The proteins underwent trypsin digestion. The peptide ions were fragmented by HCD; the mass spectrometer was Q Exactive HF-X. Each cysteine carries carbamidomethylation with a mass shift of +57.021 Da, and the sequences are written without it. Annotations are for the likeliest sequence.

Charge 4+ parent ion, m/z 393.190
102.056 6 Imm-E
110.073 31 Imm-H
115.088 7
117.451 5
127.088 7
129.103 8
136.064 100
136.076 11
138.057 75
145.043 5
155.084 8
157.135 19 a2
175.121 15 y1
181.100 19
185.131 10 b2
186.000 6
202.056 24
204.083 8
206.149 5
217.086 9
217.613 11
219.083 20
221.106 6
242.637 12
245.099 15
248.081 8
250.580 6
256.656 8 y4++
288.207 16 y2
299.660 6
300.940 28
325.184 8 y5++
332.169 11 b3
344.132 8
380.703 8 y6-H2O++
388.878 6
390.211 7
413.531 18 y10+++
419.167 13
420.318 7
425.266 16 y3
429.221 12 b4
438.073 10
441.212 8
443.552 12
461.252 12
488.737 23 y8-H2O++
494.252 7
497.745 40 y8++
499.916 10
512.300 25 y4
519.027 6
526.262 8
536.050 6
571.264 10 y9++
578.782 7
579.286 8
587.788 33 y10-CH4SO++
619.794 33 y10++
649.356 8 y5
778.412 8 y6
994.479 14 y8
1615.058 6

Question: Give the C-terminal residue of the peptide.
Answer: Arginine, R.

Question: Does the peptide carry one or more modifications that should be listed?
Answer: Yes, as follows: oxidation on M3 and oxidation on M5.

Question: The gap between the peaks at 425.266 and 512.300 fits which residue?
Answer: They sit 87.034 apart, and that matches serine (S) (residue mass 87.032).

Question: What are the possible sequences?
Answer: LAM[+15.9949]PM[+15.9949]SEEHSHLR, 99%